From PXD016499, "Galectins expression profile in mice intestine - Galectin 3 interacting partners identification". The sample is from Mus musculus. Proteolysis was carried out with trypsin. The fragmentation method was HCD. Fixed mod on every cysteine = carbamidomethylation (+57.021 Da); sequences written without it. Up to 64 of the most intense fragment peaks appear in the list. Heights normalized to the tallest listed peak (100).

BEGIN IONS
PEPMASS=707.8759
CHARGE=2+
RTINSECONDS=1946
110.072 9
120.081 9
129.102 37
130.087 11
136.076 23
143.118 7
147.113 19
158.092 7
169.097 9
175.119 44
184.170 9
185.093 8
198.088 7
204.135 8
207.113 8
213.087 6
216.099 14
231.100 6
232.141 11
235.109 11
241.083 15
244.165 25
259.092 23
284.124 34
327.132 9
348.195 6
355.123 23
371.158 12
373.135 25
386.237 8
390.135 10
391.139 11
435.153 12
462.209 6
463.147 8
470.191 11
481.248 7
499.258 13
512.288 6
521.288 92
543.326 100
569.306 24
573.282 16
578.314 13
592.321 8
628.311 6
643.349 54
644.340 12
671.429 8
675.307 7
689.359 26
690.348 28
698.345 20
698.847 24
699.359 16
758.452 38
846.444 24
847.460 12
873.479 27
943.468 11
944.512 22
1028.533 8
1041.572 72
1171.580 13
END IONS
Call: YAILNRDPNNPK [90%]
Mods: none
Formula: C62H99N19O19
Theoretical neutral mass: 1413.7365 Da
Precursor mass error: +0.6 ppm
Intensity explained: 18%
Backbone bonds with an ion: 5 of 11
Protein's organism: Mus musculus
Order not fixed by the main ion series: Y1-A2, L4-D7, P8-N10
Fragment annotation:
y1 147.113
y2 244.165
y5 569.306
b2 235.109
b3 348.195
b7 846.444
b10 1171.580
y1-H2O 129.102
y1-NH3 130.087
a2 207.113
prec-NH3 2+ 699.359
immonium Y 136.076